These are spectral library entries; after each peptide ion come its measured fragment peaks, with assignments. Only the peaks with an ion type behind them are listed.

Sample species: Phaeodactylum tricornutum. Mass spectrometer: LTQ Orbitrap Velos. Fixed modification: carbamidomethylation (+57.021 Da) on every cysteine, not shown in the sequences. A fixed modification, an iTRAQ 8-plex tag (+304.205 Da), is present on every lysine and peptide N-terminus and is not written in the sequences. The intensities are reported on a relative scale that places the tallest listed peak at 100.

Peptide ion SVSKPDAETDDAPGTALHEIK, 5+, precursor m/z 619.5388
```text
- 110.071 (4) "Imm-H";
- 155.081 (3) "int PG";
- 185.092 (2) "int PD-CO";
- 213.087 (10) "int PD";
- 217.082 (4) "int TD";
- 231.061 (2) "int DD";
- 238.118 (2) "int PGT-H2O";
- 256.129 (3) "int PGT";
- 284.124 (7) "int PDA";
- 305.215 (3) "tag ion";
- 327.167 (7) "int APGT";
- 332.108 (5) "int TDD";
- 392.240 (6) "b1";
- 413.166 (6) "int PDAE";
- 415.753 (10) "y4++";
- 423.919 (38) "y9+++";
- 440.250 (5) "int PGTAL";
- 451.314 (15) "y1";
- 491.309 (5) "b2";
- 496.816 (7) "b4-H2O++";
- 505.823 (76) "b4++";
- 507.814 (3) "y6++";
- 558.338 (7) "y7++";
- 564.398 (12) "y2";
- 577.309 (4) "int PGTALH";
- 577.844 (2) "y8-H2O++";
- 578.341 (5) "b3";
- 586.848 (22) "y8++";
- 611.862 (29) "b6++";
- 626.367 (4) "y9-H2O++";
- 626.869 (5) "y9-H2O++ iso1";
- 629.245 (3) "int PDAETD";
- 635.375 (100) "y9++";
- 647.379 (14) "b7++";
- 661.888 (2) "y10-H2O++";
- 670.894 (9) "y10++";
- 693.440 (14) "y3";
- 711.902 (25) "b8++";
- 719.400 (2) "y11-H2O++";
- 728.406 (6) "y11++";
- 728.908 (7) "y11++ iso1";
- 776.912 (2) "y12-H2O++";
- 785.921 (5) "y12++";
- 819.940 (6) "b10++";
- 830.500 (16) "y4";
- 836.445 (6) "y13++";
- 877.452 (32) "b11++";
- 903.966 (4) "b12-H2O++";
- 912.972 (11) "b12++";
- 943.583 (5) "y5";
- 1269.747 (2) "y9"
```
Conf.: firm, 99%

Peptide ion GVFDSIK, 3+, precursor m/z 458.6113
```text
- 173.128 (12) "int SI-CO";
- 175.072 (2) "int DS-CO";
- 183.112 (2) "int SI-H2O";
- 201.122 (2) "int SI";
- 203.066 (3) "int DS";
- 235.105 (2) "int FD-CO";
- 263.101 (19) "int FD";
- 282.704 (3) "y2++";
- 305.209 (7) "tag ion";
- 362.230 (44) "b1";
- 433.303 (29) "a2";
- 451.313 (100) "y1";
- 461.298 (78) "b2";
- 564.398 (12) "y2";
- 580.372 (3) "a3";
- 608.366 (16) "b3";
- 609.359 (2) "b3 iso1";
- 651.434 (9) "y3";
- 723.391 (37) "b4";
- 766.454 (6) "y4";
- 782.431 (5) "a5";
- 792.416 (23) "b5-H2O";
- 810.425 (20) "b5"
```
Conf.: firm, 99%

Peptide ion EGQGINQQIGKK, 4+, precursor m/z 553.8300
```text
- 101.071 (6) "Imm-Q";
- 143.118 (6) "int GI-CO";
- 171.112 (3) "int GI";
- 243.109 (15) "int NQ";
- 305.214 (9) "tag ion";
- 371.166 (7) "int NQQ";
- 434.254 (25) "b1";
- 442.312 (6) "y2++";
- 451.316 (25) "y1";
- 470.821 (100) "y3++";
- 491.271 (9) "b2";
- 527.362 (78) "y4++";
- 549.578 (3) "p-NH3++++";
- 582.879 (17) "y5-NH3++";
- 591.336 (3) "a3";
- 591.392 (28) "y5++";
- 619.333 (24) "b3";
- 646.908 (21) "y6-NH3++";
- 655.423 (18) "y6++";
- 676.354 (92) "b4";
- 703.932 (8) "y7-NH3++";
- 712.444 (50) "y7++";
- 761.442 (11) "a5";
- 788.985 (3) "y9-NH3++";
- 789.439 (43) "b5";
- 797.499 (6) "y9++";
- 903.480 (18) "b6";
- 1031.539 (6) "b7";
- 1159.602 (6) "b8"
```
Conf.: firm, 99%

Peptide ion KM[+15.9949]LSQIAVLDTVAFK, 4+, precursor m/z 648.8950
```text
- 101.071 (1) "Imm-Q";
- 143.118 (2) "int AV-CO";
- 171.113 (3) "int AV";
- 173.129 (3) "int LS-CO";
- 183.113 (1) "int LS-H2O";
- 185.165 (2) "int VL-CO";
- 189.087 (1) "int DT-CO";
- 191.118 (4) "int AF-CO";
- 199.072 (3) "int DT-H2O";
- 201.123 (3) "int LS";
- 213.160 (2) "int VL";
- 217.082 (4) "int DT";
- 219.113 (1) "int AF";
- 229.118 (3) "int LD";
- 299.695 (6) "y2++";
- 305.216 (2) "tag ion";
- 312.156 (10) "int LDT-H2O";
- 328.187 (3) "int VLD";
- 330.166 (3) "int LDT";
- 369.260 (1) "b1++";
- 442.774 (3) "b2++";
- 451.315 (40) "y1";
- 499.314 (6) "b3++";
- 542.832 (3) "b4++";
- 597.857 (3) "b5-H2O++";
- 598.383 (47) "y2";
- 606.862 (35) "b5++";
- 663.404 (46) "b6++";
- 669.420 (55) "y3";
- 690.414 (1) "b7-NH3++";
- 698.923 (100) "b7++";
- 748.457 (82) "b8++";
- 768.490 (9) "y4";
- 804.999 (14) "b9++";
- 862.513 (32) "b10++";
- 869.537 (3) "y5";
- 904.031 (24) "b11-H2O++";
- 913.035 (10) "b11++";
- 953.563 (1) "b12-H2O++";
- 984.562 (4) "y6"
```
Conf.: firm, 99%

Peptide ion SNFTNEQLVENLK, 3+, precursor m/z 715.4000
```text
- 102.055 (9) "Imm-E";
- 201.123 (5) "int VE-CO";
- 216.098 (6) "int TN";
- 229.118 (10) "int VE";
- 240.099 (6) "int EQ-H2O";
- 244.093 (12) "int NE";
- 258.108 (5) "int EQ";
- 305.215 (6) "tag ion";
- 343.160 (6) "int VEN";
- 345.140 (5) "int TNE";
- 354.141 (5) "int NEQ-H2O";
- 372.151 (11) "int NEQ";
- 392.242 (8) "b1";
- 451.315 (75) "y1";
- 506.284 (11) "b2";
- 564.400 (27) "y2";
- 653.354 (30) "b3";
- 661.419 (5) "y3-NH3";
- 678.442 (49) "y3";
- 736.394 (7) "b4-H2O";
- 754.402 (29) "b4";
- 789.475 (9) "y4-H2O";
- 790.461 (15) "y4-NH3";
- 807.485 (87) "y4";
- 868.443 (31) "b5";
- 889.527 (8) "y5-NH3";
- 906.553 (53) "y5";
- 997.485 (32) "b6";
- 1019.636 (18) "y6";
- 1125.545 (100) "b7";
- 1238.628 (48) "b8";
- 1337.706 (13) "b9"
```
Conf.: firm, 99%